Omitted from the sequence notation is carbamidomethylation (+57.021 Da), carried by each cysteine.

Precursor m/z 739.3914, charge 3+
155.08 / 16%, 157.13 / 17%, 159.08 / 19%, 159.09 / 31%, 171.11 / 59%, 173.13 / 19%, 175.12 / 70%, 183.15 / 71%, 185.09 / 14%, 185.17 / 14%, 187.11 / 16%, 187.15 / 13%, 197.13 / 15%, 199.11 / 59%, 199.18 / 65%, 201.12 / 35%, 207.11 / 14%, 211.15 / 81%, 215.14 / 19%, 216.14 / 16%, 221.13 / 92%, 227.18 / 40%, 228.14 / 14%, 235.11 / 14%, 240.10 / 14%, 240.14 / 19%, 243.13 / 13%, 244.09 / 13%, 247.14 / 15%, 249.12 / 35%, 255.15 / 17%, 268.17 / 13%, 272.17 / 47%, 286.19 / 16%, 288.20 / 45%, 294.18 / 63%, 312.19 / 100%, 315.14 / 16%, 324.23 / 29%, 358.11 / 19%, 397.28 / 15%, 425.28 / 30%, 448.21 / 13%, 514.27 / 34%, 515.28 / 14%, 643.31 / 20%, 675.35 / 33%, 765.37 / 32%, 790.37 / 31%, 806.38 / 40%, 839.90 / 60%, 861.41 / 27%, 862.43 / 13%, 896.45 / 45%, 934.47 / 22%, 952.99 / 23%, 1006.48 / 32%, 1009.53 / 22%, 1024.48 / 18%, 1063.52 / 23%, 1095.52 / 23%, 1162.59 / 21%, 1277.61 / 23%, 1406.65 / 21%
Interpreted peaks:
m/z 312.19: b3
m/z 294.18: y2
m/z 839.90: y14++
m/z 171.11: a2
m/z 199.11: b2
m/z 896.45: y15++
m/z 806.38: y6
m/z 249.12: y4-NH3++
m/z 514.27: y4
m/z 425.28: b4
m/z 324.23: PLI internal
m/z 1277.61: y10
m/z 952.99: y16++
m/z 1063.52: y8
m/z 1009.53: y17++
m/z 934.47: y7
m/z 1162.59: y9
m/z 1406.65: y11
m/z 643.31: y5
m/z 397.28: a4
Top candidate: TPLIIGSKEDVEKYEGYFK [99%]
Elemental formula: C103H158N22O32
Precursor error: +5.0 ppm
Explained intensity: 38%
Protein match: Fructose-1,6-bisphosphatase class 1 (fbp, Q1PYS0)
Residues: 318-336
Measured neutral mass: 2215.152 Da

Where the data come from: Species listed for the study: Candidatus Kuenenia stuttgartensis and Candidatus Brocadia sapporoensis. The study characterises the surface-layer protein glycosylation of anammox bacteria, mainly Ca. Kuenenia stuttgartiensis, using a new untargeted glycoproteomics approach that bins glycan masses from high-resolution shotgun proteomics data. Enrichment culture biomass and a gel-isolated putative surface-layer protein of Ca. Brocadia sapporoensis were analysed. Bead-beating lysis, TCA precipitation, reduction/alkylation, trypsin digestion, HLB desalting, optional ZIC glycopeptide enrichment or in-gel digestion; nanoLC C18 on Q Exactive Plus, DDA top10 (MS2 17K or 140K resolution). The proteins had been digested by trypsin. Fragmentation was carried out by HCD.